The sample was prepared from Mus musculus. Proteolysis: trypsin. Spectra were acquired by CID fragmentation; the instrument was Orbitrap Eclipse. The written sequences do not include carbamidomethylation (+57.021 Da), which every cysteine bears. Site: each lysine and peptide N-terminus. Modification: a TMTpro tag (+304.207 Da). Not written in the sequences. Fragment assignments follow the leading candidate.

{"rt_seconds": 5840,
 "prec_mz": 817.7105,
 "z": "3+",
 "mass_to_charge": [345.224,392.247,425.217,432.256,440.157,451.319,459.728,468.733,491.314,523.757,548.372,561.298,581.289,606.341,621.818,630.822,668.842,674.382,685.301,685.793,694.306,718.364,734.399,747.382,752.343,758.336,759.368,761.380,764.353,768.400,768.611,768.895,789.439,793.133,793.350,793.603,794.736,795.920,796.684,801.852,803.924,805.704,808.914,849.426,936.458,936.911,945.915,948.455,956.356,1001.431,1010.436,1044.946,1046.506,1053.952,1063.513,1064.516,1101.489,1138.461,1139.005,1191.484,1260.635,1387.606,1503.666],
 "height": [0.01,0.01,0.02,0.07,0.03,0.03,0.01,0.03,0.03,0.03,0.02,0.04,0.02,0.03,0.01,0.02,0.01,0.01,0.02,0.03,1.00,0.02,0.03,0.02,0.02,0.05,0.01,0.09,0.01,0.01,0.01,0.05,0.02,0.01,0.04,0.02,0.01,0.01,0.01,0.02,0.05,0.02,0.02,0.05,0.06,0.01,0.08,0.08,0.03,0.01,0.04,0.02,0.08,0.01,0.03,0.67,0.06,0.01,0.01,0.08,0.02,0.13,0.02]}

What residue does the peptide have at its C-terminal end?
Arginine, R.

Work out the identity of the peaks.
345.224 -> y3 +LGR, 432.256 -> y4 +S, 561.298 -> y5 +E, 674.382 -> y6 +L, 948.455 -> y8 +CN, 1191.484 -> y9 +Y(+79.97), 1387.606 -> y11 +PV, 694.306 -> y11²⁺, 758.336 -> y12²⁺ +Q, 801.852 -> y13²⁺ +S, 392.247 -> b1 +S, 491.314 -> b2 +V, 606.341 -> b3 +D, 734.399 -> b4 +Q, 849.426 -> b5 +D, 936.458 -> b6 +S, 1064.516 -> b7 +Q, 1260.635 -> b9 +PV, 1503.666 -> b10 +Y(+79.97), 685.301 -> y11-H2O²⁺, 685.793 -> y11-NH3²⁺, 1046.506 -> b7-H2O, 440.157 -> PVY(+79.97) internal

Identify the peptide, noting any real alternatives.
SVDQDSQPVY(+79.97)CNLESLGR (99%)

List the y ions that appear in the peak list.
y3, y4, y5, y6, y8, y9, y11, y12 and y13.

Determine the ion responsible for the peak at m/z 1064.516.
The signal at m/z 1064.516 corresponds to b7, namely the first 7 residues (SVDQDSQ), charge 1+.

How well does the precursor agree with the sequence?
theoretical_mz=817.7109; error=-0.5 ppm.

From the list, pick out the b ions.
b1, b2, b3, b4, b5, b6, b7, b9 and b10.